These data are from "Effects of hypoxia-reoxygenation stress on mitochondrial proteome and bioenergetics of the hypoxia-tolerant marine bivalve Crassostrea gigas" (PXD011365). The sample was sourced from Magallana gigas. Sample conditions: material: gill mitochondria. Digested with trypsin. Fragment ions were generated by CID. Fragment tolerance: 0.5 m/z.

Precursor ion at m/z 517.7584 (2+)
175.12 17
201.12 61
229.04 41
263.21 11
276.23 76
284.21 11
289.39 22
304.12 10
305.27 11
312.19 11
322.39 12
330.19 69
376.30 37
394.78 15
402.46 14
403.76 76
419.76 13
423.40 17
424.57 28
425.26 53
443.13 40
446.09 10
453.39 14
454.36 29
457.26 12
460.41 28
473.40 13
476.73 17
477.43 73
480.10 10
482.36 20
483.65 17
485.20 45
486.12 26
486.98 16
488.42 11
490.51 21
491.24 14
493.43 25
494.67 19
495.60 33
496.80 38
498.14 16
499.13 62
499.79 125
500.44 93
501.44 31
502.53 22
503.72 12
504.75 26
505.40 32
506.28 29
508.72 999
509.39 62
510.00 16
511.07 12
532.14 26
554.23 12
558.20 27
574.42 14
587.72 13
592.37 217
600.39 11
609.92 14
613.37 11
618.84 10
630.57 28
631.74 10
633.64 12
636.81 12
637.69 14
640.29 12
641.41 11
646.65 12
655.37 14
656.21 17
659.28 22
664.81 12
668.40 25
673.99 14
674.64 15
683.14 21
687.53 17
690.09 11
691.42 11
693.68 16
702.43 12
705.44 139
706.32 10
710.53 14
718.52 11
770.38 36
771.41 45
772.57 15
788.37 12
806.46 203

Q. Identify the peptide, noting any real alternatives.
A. DLTLDTSNR
Reliability: near certain

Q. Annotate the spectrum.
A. 376.30 -> y(3), 477.43 -> y(4), 592.37 -> y(5), 705.44 -> y(6), 806.46 -> y(7), 403.76 -> y(7)²⁺, 330.19 -> b(3), 425.26 -> b(4)-H2O, 201.12 -> a(2), 508.72 -> p-H2O²⁺, 706.32 -> y(6) M+1